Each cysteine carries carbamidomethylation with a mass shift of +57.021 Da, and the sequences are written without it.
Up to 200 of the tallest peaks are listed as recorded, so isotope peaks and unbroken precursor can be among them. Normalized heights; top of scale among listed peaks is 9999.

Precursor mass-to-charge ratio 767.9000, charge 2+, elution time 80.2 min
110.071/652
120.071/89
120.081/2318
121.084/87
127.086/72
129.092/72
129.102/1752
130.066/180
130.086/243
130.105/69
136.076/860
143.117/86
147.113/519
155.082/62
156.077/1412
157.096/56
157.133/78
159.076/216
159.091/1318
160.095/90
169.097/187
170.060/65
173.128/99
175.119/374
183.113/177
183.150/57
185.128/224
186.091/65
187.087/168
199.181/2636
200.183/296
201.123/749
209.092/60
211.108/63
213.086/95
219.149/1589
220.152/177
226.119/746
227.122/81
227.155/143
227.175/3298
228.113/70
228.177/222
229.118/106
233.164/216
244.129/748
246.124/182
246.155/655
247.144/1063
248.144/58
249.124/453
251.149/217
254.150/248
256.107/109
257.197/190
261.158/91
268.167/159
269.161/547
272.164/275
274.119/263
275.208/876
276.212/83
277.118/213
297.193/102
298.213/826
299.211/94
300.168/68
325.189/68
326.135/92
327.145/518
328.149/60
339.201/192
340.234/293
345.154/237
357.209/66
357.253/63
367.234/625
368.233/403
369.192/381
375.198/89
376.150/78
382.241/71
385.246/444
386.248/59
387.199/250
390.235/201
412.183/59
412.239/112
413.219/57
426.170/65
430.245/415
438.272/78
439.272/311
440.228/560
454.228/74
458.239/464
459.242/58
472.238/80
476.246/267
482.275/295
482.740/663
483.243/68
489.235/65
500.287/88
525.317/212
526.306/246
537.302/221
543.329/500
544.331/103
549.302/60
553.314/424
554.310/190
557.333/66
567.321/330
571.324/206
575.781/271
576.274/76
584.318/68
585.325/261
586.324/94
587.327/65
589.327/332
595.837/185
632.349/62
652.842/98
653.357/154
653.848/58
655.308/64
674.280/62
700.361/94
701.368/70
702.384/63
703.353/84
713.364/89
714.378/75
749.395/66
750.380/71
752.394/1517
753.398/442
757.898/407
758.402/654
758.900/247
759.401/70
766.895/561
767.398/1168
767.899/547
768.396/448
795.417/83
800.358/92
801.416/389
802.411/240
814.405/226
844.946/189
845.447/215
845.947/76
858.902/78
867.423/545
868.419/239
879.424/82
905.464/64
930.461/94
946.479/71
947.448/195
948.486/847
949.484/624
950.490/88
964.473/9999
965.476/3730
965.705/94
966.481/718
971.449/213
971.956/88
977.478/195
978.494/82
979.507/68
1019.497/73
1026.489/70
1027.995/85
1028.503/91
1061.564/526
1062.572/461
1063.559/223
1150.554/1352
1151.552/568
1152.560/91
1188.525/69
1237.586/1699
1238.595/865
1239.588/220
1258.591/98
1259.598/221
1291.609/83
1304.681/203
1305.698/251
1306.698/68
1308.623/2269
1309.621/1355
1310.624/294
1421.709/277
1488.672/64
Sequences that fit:
1) ILASWPDYLTEAR - 0.99
Modifications: none
Calculated mass: 1533.7827 Da
Precursor error: +1.8 ppm
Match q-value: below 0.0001
From protein: Uncharacterized protein (A0A7M7TCT7)
Protein's organism: Nasonia vitripennis
Stretches of unproven order: none
Peak annotations:
136.08: Imm-Y
157.13: int(LA-CO)
159.08: int(AS)
159.09: Imm-W
160.10: Imm-W isotope
175.12: y1
185.13: int(LA)
199.18: a2
200.18: a2 isotope
213.09: int(PD)
227.18: b2
228.18: b2 isotope
246.12: int(SW-CO)
246.16: y2
256.11: int(SW-H2O)
274.12: int(SW)
298.21: b3
327.15: int(ASW-H2O)
328.15: int(ASW-H2O) isotope
345.15: int(ASW)
357.25: a4
367.23: b4-H2O
375.20: y3
376.15: int(PDY)
385.25: b4
386.25: b4 isotope
458.24: y4-H2O
459.24: y4-H2O isotope
476.25: y4
482.74: y8++
483.24: y8++ isotope
489.24: int(PDYL)
543.33: a5
544.33: a5 isotope
553.31: b5-H2O
571.32: b5
575.78: y9++
589.33: y5
752.39: y6
753.40: y6 isotope
767.90: precursor++
768.40: precursor++ isotope
867.42: y7
868.42: y7 isotope
947.45: y8-NH3
964.47: y8
965.48: y8 isotope
966.48: y8 2nd isotope
1150.55: y9
1151.55: y9 isotope
1152.56: y9 2nd isotope
1237.59: y10
1238.60: y10 isotope
1239.59: y10 2nd isotope
1308.62: y11
1309.62: y11 isotope
1310.62: y11 2nd isotope
1421.71: y12

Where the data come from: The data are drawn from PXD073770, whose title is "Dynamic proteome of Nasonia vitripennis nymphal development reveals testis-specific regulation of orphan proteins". The sample was prepared from Nasonia vitripennis. The peptides result from digestion with trypsin. The spectra were recorded on Q Exactive HF.